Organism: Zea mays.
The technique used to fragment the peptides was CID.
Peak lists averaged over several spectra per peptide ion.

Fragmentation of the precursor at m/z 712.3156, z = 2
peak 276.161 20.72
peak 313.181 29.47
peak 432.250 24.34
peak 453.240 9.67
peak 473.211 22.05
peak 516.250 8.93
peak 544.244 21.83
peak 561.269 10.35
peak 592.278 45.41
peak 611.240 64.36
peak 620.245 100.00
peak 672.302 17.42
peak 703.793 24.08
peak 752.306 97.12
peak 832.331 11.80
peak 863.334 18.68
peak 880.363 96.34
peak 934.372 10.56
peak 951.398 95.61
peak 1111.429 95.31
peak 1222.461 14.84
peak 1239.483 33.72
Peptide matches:
1) AIQC(cam)AQC(cam)C(cam)GVTR | 99%
Matched intensity: 98% | Backbone bonds with an ion: 8 of 11
Assigned peaks:
  276.161 y2
  432.250 y4
  592.278 y5
  752.306 y6
  880.363 y7
  951.398 y8
  1111.429 y9
  1239.483 y10
  620.245 y10^2
  313.181 b3
  473.211 b4
  544.244 b5
  672.302 b6
  832.331 b7
  863.334 y7-NH3
  934.372 y8-NH3
  1222.461 y10-NH3
  611.240 y10-H2O^2
  516.250 a5
  703.793 precursor-NH3^2